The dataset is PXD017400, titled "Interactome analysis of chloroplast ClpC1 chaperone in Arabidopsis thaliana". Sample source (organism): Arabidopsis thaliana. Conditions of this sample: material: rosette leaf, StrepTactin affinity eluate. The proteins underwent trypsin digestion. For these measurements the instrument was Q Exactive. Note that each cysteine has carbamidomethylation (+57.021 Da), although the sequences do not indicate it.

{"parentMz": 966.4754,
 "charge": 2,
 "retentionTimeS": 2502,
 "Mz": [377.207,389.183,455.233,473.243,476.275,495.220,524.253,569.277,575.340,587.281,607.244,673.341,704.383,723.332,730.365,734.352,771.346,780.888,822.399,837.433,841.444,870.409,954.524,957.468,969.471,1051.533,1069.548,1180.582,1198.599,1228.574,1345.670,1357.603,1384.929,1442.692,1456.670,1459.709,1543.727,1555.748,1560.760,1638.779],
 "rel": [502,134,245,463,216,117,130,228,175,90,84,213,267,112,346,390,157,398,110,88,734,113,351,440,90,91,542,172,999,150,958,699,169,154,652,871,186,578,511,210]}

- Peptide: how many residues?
  A total of 16 residues.

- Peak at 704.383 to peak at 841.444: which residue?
  The interval measures 137.061 and matches histidine (H), residue mass 137.059.

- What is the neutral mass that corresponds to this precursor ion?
  1930.936 Da, which is the difference m/z − 1.00728 multiplied by 2.

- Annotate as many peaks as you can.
  377.21 -> y_3 +TEK | 476.28 -> y_4 +V | 575.34 -> y_5 +V | 704.38 -> y_6 +E | 841.44 -> y_7 +H | 954.52 -> y_8 +I | 1069.55 -> y_9 +D | 1198.60 -> y_10 +E | 1345.67 -> y_11 +F | 673.34 -> y_11^2 | 1459.71 -> y_12 +N | 730.37 -> y_12^2 | 1560.76 -> y_13 +T | 780.89 -> y_13^2 | 837.43 -> y_14^2 +L | 473.24 -> b_4 | 587.28 -> b_5 +N | 734.35 -> b_6 +F | 1228.57 -> b_10 | 1357.60 -> b_11 +E | 1456.67 -> b_12 +V | 1555.75 -> b_13 +V | 1051.53 -> y_9-18 | 1180.58 -> y_10-18 | 1442.69 -> y_12-17 | 1543.73 -> y_13-17 | 455.23 -> b_4-18 | 569.28 -> b_5-18 | 1638.78 -> b_14-18 | 957.47 -> p-18^2 | 495.22 -> int(EDIH)

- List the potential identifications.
  (pyro)-QFLTNFEDIHEVVTEK
ID confidence: 99%